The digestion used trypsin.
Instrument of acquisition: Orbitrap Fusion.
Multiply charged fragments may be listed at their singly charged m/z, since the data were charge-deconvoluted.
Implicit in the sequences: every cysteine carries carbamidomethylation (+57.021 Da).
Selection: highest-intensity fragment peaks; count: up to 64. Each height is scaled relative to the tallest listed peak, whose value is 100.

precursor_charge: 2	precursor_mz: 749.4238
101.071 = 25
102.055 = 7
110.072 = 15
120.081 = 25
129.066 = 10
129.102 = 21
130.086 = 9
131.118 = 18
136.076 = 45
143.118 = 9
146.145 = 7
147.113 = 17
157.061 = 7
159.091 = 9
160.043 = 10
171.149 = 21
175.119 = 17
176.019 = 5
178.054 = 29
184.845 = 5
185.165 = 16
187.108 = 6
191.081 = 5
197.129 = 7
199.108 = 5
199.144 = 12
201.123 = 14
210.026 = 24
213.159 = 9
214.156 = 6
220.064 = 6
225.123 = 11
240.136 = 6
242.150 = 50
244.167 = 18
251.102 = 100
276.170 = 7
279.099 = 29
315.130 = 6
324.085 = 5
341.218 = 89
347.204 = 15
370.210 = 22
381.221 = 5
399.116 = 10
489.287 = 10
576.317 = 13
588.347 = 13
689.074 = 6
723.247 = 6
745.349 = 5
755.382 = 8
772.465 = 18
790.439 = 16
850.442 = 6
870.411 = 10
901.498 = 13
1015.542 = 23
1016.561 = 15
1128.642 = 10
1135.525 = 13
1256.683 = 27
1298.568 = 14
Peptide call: IQQLNEAIQIATR 0.99
Modifications: none; Monoisotopic mass: 1496.8311 Da; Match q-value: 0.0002; Residues the ladder does not order: I1-Q2, A7-I8, Q9-I10
Annotation: b2 = 242.150, y11 = 1256.683, imm. Q = 101.071, y9 = 1015.542, b3 = 370.210, y7 = 772.465, y1 = 175.119, y3 = 347.204, y5 = 588.347, y8 = 901.498, b2-NH3 = 225.123, y10 = 1128.642, y2 = 276.170, imm. E = 102.055, a2 = 214.156, internal-NEA = 315.130